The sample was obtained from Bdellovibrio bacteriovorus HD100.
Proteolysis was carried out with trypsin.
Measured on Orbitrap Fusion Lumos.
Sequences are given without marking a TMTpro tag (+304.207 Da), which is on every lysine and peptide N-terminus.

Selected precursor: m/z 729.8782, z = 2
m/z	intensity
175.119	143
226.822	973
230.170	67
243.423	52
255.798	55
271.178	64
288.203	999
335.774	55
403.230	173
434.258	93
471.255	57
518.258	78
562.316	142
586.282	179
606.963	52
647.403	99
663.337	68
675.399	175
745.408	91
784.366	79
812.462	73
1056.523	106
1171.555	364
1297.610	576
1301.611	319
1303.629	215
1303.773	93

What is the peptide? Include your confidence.
EQIHEDDIR (confidence 99%)

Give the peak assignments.
175.119 (y1), 271.178 (y2-NH3), 288.203 (y2), 403.230 (y3), 434.258 (b1), 471.255 (b5 2+), 518.258 (y4), 562.316 (b2), 586.282 (b7 2+), 647.403 (a3), 675.399 (b3), 784.366 (y6), 812.462 (b4), 1056.523 (b6), 1171.555 (b7)

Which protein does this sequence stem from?
Outer membrane protein beta-barrel domain-containing protein (Bd0101, Q6MRH9), residues 150 to 158.